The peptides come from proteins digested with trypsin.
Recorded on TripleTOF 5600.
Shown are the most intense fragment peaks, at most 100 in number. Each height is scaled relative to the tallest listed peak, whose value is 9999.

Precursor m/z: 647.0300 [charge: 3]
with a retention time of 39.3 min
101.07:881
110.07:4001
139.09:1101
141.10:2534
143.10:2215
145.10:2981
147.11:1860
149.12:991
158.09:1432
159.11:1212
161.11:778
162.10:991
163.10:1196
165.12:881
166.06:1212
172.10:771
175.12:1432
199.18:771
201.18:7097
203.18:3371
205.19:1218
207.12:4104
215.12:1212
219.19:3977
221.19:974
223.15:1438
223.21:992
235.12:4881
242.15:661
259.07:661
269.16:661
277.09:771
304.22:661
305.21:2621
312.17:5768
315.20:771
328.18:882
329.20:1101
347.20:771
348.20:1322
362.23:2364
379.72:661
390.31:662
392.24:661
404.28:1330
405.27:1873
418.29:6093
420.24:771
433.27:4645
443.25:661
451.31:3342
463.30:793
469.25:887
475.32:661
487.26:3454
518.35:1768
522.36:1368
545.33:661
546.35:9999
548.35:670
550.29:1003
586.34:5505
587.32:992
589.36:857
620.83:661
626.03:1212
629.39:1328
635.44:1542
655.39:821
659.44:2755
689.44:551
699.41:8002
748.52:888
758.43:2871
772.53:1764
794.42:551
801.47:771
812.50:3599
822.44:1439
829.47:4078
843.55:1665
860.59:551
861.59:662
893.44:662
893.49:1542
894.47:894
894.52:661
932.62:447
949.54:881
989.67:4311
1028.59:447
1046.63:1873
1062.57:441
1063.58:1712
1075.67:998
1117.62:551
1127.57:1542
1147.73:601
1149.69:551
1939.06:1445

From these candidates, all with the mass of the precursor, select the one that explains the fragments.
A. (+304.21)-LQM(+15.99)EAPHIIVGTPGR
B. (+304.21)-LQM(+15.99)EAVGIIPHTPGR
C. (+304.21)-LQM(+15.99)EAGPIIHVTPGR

Option A. Number of matched b and y ions: 13 for A, 6 for B and 6 for C.

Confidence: 0.99
Ion assignments: 110.07 is H immonium, 158.09 is y1-NH3+, 175.12 is y1+, 305.21 is whole tag, 312.17 is y3-NH3+, 329.20 is y3+, 348.20 is PHI internal, 418.29 is b1+, 463.30 is HIIV internal, 469.25 is y5-H2O+, 487.26 is y5+, 518.35 is a2+, 546.35 is b2+, 586.34 is y6+, 620.83 is b8++, 629.39 is b3-CH4SO+, 699.41 is y7+, 758.43 is b4-CH4SO+, 812.50 is y8+, 822.44 is b4+, 829.47 is b5-CH4SO+, 949.54 is y9+, 1028.59 is y10-H2O+, 1046.63 is y10+, 1063.58 is b7-CH4SO+, 1127.57 is b7+, 1939.06 is precursor+